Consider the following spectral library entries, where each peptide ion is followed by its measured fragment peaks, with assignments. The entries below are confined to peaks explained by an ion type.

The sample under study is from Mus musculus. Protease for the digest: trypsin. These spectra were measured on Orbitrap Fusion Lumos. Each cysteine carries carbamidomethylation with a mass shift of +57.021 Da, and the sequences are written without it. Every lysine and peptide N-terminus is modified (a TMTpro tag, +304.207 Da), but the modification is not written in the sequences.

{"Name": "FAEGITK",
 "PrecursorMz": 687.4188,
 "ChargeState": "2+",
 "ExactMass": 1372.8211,
 "productMz": [120.080, 305.213, 424.287, 451.319, 452.281, 523.319, 552.367, 652.361, 709.382, 722.471, 822.467],
 "int": [17, 62, 11, 100, 19, 7, 15, 9, 18, 10, 9],
 "annotation": ["imm(F)", "cleaved tag", "a1", "y1", "b1", "b2", "y2", "b3", "b4", "y4", "b5"]}
Confidence: 0.98

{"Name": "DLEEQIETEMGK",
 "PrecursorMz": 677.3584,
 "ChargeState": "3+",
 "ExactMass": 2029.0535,
 "productMz": [305.214, 420.240, 451.319, 508.340, 533.324, 639.380, 662.366, 768.423, 791.409, 869.469, 891.471, 919.466, 1032.549],
 "int": [22, 24, 100, 65, 35, 32, 69, 11, 58, 10, 11, 91, 11],
 "annotation": ["cleaved tag", "b1", "y1", "y2", "b2", "y3", "b3", "y4", "b4", "y5", "a5", "b5", "b6"]}
Confidence: 0.99